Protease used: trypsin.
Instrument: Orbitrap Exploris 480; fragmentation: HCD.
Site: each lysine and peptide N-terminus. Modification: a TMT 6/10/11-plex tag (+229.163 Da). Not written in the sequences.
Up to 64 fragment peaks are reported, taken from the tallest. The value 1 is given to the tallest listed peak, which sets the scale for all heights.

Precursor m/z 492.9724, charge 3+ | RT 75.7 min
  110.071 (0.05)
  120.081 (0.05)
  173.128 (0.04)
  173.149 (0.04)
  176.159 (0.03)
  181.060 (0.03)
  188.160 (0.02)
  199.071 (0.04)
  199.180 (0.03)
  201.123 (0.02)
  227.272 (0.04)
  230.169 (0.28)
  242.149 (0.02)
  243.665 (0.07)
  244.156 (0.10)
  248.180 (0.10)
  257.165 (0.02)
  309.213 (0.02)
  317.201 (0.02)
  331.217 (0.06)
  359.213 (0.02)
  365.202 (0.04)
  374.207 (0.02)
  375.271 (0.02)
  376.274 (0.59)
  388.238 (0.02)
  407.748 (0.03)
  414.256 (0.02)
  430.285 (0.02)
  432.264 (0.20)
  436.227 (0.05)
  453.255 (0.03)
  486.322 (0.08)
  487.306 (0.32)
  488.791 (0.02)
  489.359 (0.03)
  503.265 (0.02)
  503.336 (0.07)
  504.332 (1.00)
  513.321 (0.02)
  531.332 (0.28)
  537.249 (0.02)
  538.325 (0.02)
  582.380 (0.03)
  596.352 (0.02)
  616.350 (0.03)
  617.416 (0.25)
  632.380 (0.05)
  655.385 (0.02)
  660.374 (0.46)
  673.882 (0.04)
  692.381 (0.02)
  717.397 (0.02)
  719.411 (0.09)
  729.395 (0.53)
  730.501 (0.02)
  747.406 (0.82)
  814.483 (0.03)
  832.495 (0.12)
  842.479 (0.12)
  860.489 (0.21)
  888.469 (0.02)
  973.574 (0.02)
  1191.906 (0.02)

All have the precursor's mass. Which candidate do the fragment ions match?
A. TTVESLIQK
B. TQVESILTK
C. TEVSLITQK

The answer is A. Matched b and y ions per candidate: 12 for A, 2 for B and 4 for C.

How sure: confident, 99%
Ion assignments:
- y1, 376.274
- y2, 504.332
- y3, 617.416
- y3++, 309.213
- y4, 730.501
- b1, 331.217
- b2, 432.264
- b3, 531.332
- b4, 660.374
- b5, 747.406
- b6, 860.489
- b7, 973.574
- y2-H2O, 486.322
- y2-NH3++, 244.156
- b2-H2O, 414.256
- b3-H2O, 513.321
- b5-H2O, 729.395
- b6-H2O, 842.479
- a3, 503.336
- a4, 632.380
- a5, 719.411
- a6, 832.495
- int(TV-CO), 173.128
- int(TV), 201.123
- int(IQ), 242.149
- tag ion, 230.169